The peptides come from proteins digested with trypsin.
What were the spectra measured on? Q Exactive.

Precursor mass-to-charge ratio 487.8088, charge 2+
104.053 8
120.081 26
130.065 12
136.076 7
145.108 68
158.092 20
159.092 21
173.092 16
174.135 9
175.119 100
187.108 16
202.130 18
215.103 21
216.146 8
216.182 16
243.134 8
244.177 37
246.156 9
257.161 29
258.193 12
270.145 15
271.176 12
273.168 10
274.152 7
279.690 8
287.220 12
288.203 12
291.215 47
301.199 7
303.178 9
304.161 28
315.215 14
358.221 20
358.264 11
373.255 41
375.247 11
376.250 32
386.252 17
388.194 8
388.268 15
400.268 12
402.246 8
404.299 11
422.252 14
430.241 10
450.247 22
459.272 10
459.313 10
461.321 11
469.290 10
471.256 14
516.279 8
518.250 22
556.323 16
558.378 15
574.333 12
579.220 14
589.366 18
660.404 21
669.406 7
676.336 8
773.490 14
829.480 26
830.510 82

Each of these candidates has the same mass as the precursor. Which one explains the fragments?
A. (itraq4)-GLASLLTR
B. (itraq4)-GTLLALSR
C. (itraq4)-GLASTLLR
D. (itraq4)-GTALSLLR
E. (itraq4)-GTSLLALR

Final answer: C, (itraq4)-GLASTLLR. Matches among the b and y ions: 7 for A, 4 for B, 9 for C, 6 for D and 5 for E.

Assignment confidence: 99%
Matched peaks: y1 = 175.12; cleaved tag = 145.11; y6 = 660.40; y1-NH3 = 158.09; b1 = 202.13; y5 = 589.37; b3 = 386.25; b5-H2O = 556.32; b2 = 315.22; y7 = 773.49; y2 = 288.20; y2-NH3 = 271.18; b5 = 574.33; a2 = 287.22; a1 = 174.14; b6-H2O = 669.41